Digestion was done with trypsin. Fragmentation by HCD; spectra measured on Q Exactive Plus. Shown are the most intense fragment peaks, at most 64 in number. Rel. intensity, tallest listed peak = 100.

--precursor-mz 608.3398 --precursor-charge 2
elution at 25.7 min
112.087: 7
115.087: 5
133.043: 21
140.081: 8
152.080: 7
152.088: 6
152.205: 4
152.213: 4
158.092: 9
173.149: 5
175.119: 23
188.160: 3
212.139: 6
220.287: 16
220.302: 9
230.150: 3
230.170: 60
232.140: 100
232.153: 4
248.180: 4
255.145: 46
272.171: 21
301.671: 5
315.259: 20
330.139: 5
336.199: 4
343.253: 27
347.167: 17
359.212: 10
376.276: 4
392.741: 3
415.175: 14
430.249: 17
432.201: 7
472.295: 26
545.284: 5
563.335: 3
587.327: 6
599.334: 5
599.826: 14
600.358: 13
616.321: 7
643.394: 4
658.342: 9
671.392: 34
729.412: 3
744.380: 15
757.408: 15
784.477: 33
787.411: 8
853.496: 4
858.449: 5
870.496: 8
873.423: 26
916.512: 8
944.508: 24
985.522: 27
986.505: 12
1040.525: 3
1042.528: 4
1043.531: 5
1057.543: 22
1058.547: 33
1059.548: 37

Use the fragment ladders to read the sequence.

The precursor's neutral mass is 1214.665 Da, given m/z 608.3398 and charge 2+.

Beginning at water plus a proton (19.018), read the y ions from the C-terminus:
y1 175.119: +156.101 = R
y2 272.171: +97.052 = P
y3 432.201: +160.030 = C(+57.02)
y4 545.284: +113.083 = L/I
y5 616.321: +71.037 = A
y6 744.380: +128.059 = Q
y7 873.423: +129.043 = E
From the last y ion up to MH+: 342.25 = L/I with the terminal +229.16

b ladder (N-terminus first), start = proton (1.007):
b1 343.253: +342.246 = L/I with the terminal +229.16
b2 472.295: +129.042 = E
b3 600.358: +128.063 = Q
b4 671.392: +71.034 = A
b5 784.477: +113.085 = L/I
b6 944.508: +160.031 = C(+57.02)
Subtract the last b ion from the whole peptide (MH+, less water): 253.15 = possibly P + R

Result: (+229.16)-LEQAIC(+57.02)PR, 1214.664 Da (calculated). Caveat: nothing in these steps tells L from I.

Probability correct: 99%
Marked peaks: [(112.087, "Imm-R-17"), (133.043, "Imm-C(cam)"), (158.092, "y1-17"), (175.119, "y1"), (230.170, "cleaved tag"), (255.145, "y2-17"), (272.171, "y2"), (315.259, "a1"), (343.253, "b1"), (415.175, "y3-17"), (432.201, "y3"), (472.295, "b2"), (545.284, "y4"), (599.334, "precursor-18(2+)"), (599.826, "precursor-17(2+)"), (600.358, "b3"), (616.321, "y5"), (643.394, "a4"), (671.392, "b4"), (744.380, "y6"), (784.477, "b5"), (873.423, "y7"), (916.512, "a6"), (944.508, "b6")]